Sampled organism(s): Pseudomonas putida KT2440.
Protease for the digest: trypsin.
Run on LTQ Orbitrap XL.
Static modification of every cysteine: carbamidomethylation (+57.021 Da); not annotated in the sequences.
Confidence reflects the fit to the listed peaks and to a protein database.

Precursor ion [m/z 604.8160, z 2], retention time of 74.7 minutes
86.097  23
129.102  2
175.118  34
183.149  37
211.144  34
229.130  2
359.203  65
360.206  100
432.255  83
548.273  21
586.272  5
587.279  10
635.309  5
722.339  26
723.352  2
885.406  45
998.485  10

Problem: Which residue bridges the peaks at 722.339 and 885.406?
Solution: With a residue mass of 163.063, tyrosine (Y) matches the gap of 163.067.

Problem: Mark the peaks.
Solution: 86.097 immonium L/I, 175.118 y1+, 183.149 a2+, 211.144 b2+, 229.130 y2-NH3+, 548.273 y11++, 635.309 y7+, 722.339 y8+, 885.406 y9+, 998.485 y10+

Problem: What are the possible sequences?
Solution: IPIYSGGSTSAR, probability 99%

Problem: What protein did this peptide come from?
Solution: Outer membrane efflux protein (PP_1798, Q88LX9), residues 322 to 333.

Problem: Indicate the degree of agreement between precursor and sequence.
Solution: Taking 604.8171 as the calculated m/z, the error equals -1.9 ppm.

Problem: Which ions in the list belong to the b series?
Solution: b2.